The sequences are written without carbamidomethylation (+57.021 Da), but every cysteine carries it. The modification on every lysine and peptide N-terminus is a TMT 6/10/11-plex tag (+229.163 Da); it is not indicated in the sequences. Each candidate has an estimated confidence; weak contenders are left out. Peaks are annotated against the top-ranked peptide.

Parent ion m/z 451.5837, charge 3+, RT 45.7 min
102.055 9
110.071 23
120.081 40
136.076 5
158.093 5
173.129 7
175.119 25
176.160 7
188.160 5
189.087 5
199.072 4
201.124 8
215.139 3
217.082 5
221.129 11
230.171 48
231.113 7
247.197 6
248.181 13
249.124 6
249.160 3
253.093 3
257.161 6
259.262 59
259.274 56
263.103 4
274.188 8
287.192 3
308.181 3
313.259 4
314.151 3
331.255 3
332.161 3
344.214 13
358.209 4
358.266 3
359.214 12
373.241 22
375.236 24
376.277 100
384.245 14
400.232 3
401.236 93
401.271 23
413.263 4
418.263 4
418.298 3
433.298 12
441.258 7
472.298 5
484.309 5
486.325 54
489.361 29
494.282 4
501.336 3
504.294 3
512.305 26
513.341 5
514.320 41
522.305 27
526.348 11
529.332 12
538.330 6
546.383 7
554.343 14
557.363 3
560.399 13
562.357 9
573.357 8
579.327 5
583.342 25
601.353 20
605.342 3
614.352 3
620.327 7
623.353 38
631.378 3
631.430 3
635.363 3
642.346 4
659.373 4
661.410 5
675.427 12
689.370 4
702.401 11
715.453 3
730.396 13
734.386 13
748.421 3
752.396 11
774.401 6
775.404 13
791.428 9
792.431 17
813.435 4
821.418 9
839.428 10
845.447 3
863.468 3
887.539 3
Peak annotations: 102.055 [imm E], 120.081 [imm F], 158.093 [y1-NH3+], 175.119 [y1+], 230.171 [whole tag], 257.161 [y2-NH3+], 274.188 [y2+], 287.192 [b1+], 344.214 [b2+], 358.209 [y3-NH3+], 373.241 [a3+], 375.236 [y3+], 401.236 [b3+], 486.325 [a4+], 504.294 [y4-H2O+], 514.320 [b4+], 522.305 [y4+], 573.357 [a5+], 583.342 [b5-H2O+], 601.353 [b5+], 605.342 [y5-H2O+], 623.353 [y5+], 702.401 [a6+], 730.396 [b6+], 734.386 [y6-H2O+], 752.396 [y6+], 813.435 [b7-H2O+], 821.418 [y7-H2O+], 839.428 [y7+]
Putative peptide: GGGISETFTVR 99%
Modified residues: only the fixed ones; Chemical formula: C56[13C]4H98N15[15N]O19; Theoretical neutral mass: 1351.7299 Da; Precursor error: -0.4 ppm; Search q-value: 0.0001; Protein: Large ribosomal subunit protein bL19 (rplS, O31742)

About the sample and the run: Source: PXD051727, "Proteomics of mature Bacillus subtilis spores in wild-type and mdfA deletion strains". The sample derives from Bacillus subtilis PY79. Sample conditions: strain: PY79; material: mature spores; extract: high pH reversed-phase peptide fraction; fraction: 4. The digest was prepared with trypsin. The data come from Orbitrap Fusion.